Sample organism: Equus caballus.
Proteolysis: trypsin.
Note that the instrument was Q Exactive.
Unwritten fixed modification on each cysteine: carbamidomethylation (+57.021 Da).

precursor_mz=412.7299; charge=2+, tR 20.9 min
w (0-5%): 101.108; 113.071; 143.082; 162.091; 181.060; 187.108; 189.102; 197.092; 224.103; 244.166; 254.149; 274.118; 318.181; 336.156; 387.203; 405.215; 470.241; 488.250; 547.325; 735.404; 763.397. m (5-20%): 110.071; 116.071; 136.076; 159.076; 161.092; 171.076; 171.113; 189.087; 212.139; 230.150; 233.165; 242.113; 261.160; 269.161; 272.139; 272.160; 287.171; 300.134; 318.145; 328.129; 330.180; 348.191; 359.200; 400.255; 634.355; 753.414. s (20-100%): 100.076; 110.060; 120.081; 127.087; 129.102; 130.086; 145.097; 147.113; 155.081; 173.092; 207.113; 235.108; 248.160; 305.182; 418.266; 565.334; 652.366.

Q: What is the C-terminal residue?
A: It is lysine (K).

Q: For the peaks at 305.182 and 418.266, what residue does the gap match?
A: Gap of 113.084 observed, consistent with residue mass 113.084 for leucine or isoleucine (L/I).

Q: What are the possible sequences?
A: ATSFLGTK (confidence 99%)

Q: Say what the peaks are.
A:
* 101.108 = Imm-K
* 120.081 = Imm-F
* 129.102 = y1-18
* 130.086 = y1-17
* 145.097 = a2
* 147.113 = y1
* 155.081 = b2-18
* 159.076 = int(GT)
* 161.092 = int(TS-28)
* 171.076 = int(TS-18)
* 171.113 = int(LG)
* 173.092 = b2
* 189.087 = int(TS)
* 207.113 = int(SF-28)
* 230.150 = y2-18
* 233.165 = int(FL-28)
* 235.108 = int(SF)
* 242.113 = b3-18
* 248.160 = y2
* 254.149 = int(LGT-18)
* 261.160 = int(FL)
* 272.160 = int(LGT)
* 287.171 = y3-18
* 305.182 = y3
* 318.145 = int(TSF-18)
* 318.181 = int(FLG)
* 330.180 = int(SFL-18)
* 336.156 = int(TSF)
* 348.191 = int(SFL)
* 400.255 = y4-18
* 405.215 = int(SFLG)
* 418.266 = y4
* 547.325 = y5-18
* 565.334 = y5
* 634.355 = y6-18
* 652.366 = y6
* 735.404 = y7-18
* 753.414 = y7

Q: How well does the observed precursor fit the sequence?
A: Theory gives m/z 412.7293; the error is then +1.5 ppm.

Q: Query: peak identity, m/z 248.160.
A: m/z 248.160 = y2; the last 2 residues (TK), charge 1+.

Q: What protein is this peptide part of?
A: C4a anaphylatoxin (LOC100059239, A0A9L0R7H5), residues 1175 to 1182.